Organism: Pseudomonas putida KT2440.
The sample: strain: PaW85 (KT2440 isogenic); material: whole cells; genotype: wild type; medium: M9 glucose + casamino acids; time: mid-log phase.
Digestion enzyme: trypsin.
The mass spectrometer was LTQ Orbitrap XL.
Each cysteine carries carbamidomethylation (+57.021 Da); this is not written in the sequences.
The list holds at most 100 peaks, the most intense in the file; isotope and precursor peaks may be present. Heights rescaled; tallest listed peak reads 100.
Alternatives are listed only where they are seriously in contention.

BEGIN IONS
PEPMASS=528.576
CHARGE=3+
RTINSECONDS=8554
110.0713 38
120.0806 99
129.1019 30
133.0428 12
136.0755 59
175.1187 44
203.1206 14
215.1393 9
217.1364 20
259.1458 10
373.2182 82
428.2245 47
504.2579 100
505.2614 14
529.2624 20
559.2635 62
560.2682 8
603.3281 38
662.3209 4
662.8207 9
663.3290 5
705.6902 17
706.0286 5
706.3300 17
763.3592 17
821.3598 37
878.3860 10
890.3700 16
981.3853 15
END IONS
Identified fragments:
175.1187,y1
373.2182,y3
504.2579,y4
603.3281,y5
763.3592,y6
878.3860,y7
428.2245,b4
559.2635,b5
706.3300,b6
821.3598,b7
981.3853,b8
120.0806,immonium F
133.0428,immonium C(cam)
505.2614,y4 13C
560.2682,b5 13C
Rank 1: RGVDMFDCVMPTR
Est. probability: 0.99
Monoisotopic mass: 1582.7054 Da
Protein's organism: Pseudomonas putida
Stretches of unproven order: R1-D4, P11-T12